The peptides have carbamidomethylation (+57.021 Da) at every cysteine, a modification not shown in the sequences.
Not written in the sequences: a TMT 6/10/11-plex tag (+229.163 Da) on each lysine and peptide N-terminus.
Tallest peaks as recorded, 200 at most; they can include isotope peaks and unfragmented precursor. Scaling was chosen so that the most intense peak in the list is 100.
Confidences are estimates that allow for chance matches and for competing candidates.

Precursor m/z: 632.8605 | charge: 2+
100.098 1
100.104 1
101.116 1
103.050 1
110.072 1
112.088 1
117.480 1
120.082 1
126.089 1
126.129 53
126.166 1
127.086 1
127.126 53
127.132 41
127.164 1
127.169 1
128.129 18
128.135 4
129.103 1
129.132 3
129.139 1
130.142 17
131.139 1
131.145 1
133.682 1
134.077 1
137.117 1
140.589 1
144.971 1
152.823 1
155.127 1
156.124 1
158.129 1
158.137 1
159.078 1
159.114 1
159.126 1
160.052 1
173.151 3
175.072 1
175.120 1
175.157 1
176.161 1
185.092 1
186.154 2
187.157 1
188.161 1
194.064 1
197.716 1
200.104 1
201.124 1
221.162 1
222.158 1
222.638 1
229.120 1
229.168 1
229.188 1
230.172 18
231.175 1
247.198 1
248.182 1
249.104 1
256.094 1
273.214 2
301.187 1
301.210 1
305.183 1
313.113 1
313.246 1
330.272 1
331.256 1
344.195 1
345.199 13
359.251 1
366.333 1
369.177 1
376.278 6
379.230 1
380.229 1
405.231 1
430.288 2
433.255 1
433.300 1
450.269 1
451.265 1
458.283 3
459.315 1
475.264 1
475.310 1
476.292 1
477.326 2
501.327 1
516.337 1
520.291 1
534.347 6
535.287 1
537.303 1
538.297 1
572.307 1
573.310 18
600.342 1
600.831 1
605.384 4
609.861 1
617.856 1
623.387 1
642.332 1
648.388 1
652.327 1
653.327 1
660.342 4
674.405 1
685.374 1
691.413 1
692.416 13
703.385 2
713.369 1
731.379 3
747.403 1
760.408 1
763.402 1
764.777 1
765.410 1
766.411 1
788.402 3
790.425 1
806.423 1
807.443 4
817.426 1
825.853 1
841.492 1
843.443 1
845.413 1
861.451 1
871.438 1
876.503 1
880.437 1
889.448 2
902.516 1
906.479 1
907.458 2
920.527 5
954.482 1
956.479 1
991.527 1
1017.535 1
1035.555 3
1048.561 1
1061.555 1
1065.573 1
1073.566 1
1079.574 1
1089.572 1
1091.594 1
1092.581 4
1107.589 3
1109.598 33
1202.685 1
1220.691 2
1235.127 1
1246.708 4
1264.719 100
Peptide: DLDSAGTK (prob. 99%)
Mods: only the fixed ones | Species: Cupriavidus necator | Residues whose order the peaks leave open: none
Peak labels: 126.13: reporter ion, 127.13: reporter ion, 127.13: reporter ion, 128.13: reporter ion, 128.14: reporter ion, 129.13: reporter ion, 129.14: reporter ion, 130.14: reporter ion, 131.14: reporter ion, 131.15: reporter ion, 230.17: whole tag, 231.18: whole tag+i, 345.20: b1, 359.25: y1-NH3, 376.28: y1, 430.29: a2, 458.28: b2, 459.32: y2-H2O, 477.33: y2, 516.34: y3-H2O, 534.35: y3, 573.31: b3, 605.38: y4, 642.33: b4-H2O, 660.34: b4, 674.41: y5-H2O, 692.42: y5, 703.39: a5, 713.37: b5-H2O, 731.38: b5, 760.41: a6, 788.40: b6, 807.44: y6, 861.45: a7, 871.44: b7-H2O, 889.45: b7, 902.52: y7-H2O, 920.53: y7, 1264.72: precursor

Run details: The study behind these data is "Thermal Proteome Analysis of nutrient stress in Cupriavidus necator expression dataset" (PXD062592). This one is from Cupriavidus necator H16. The sample: strain: H16; material: cells. Proteins were digested with trypsin. Instrument | Q Exactive. The peak lists were processed by MaxQuant, which moves fragments of known charge to their 1+ m/z.